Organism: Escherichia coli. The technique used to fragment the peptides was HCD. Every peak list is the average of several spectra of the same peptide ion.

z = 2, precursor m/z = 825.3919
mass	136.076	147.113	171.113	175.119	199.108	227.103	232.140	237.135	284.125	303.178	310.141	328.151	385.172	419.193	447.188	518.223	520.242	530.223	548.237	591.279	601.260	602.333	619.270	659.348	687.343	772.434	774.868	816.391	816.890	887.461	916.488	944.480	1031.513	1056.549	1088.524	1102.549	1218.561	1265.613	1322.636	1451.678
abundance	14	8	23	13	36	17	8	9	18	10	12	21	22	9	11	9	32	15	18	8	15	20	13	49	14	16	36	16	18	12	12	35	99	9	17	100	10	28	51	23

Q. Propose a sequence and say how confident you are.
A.
1. TPEGYASGS(+27.99)LGPTTAGR, 0.98

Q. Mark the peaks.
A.
mz,ion
1102.549,y12+
1031.513,y11+
1322.636,y14+
659.348,y7+
774.868,y16++
199.108,b2+
944.480,y10+
520.242,a5+
1265.613,y13+
1451.678,y15+
171.113,a2+
385.172,b4+
328.151,b3+
548.237,b5+
284.125,internal PEG
816.890,prec-H2O++ iso1
227.103,internal PE
816.391,prec-H2O++
772.434,y8+
530.223,b5-H2O+
601.260,b6-H2O+
136.076,imm. Y
619.270,b6+
175.119,y1+
310.141,b3-H2O+
887.461,y9+
447.188,internal PEGY
303.178,y3+
518.223,internal PEGYA
591.279,a6+
232.140,y2+

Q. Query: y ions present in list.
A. y1, y2, y3, y7, y8, y9, y10, y11, y12, y13, y14, y15 and y16.

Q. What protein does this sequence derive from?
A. Fumarate hydratase class I, aerobic (fumA, P0AC33), residues 427 to 443.

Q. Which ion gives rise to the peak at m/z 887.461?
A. For m/z 887.461, the assignment is y9+: the last 9 residues (SLGPTTAGR), charge 1+.

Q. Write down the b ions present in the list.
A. b2, b3, b4, b5 and b6.